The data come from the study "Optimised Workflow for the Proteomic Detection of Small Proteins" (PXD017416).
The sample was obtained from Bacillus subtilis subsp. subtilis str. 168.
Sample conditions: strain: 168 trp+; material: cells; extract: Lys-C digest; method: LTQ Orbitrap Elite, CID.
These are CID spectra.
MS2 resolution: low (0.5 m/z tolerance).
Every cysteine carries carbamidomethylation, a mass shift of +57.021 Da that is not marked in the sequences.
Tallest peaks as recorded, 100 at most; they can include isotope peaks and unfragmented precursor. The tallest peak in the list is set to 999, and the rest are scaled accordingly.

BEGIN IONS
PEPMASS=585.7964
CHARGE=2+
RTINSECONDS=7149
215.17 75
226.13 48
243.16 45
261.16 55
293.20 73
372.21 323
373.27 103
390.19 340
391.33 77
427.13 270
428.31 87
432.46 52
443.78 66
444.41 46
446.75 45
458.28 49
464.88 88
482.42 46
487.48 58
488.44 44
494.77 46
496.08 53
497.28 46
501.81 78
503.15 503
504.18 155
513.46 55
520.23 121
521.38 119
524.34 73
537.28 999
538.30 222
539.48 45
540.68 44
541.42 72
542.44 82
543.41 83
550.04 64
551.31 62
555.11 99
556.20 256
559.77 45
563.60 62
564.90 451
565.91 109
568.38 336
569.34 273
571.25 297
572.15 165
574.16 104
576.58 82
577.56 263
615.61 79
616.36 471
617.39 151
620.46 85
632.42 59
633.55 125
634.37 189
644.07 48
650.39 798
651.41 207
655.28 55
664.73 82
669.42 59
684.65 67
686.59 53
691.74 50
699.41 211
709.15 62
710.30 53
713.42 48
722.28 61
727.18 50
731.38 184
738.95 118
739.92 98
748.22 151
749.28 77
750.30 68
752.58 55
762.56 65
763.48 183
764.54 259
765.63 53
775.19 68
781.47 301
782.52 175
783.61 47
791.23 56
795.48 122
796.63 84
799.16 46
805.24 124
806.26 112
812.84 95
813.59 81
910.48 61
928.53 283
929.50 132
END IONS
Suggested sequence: ELFMLFENK
How sure: 0.99
Formula: C55H83N11O15S
Calculated mass: 1169.5791 Da
Error: -0.7 ppm
Bonds covered: 5 of 8
Species: Bacillus subtilis
Neutral mass: 1169.578 Da
Peak labels:
* 261.16 = y(2)+
* 537.28 = y(4)+
* 650.39 = y(5)+
* 781.47 = y(6)+
* 928.53 = y(7)+
* 464.88 = y(7)++
* 634.37 = b(5)+
* 520.23 = y(4)-NH3+
* 632.42 = y(5)-H2O+
* 372.21 = b(3)-H2O+
* 616.36 = b(5)-H2O+
* 215.17 = a(2)+
* 390.19 = y(3)+ or b(3)+
* 763.48 = b(6)-H2O+ or y(6)-H2O+
* 373.27 = b(3)-H2O+ 13C
* 538.30 = y(4)+ 13C
* 617.39 = b(5)-H2O+ 13C
* 651.41 = y(5)+ 13C
* 782.52 = y(6)+ 13C
* 929.50 = y(7)+ 13C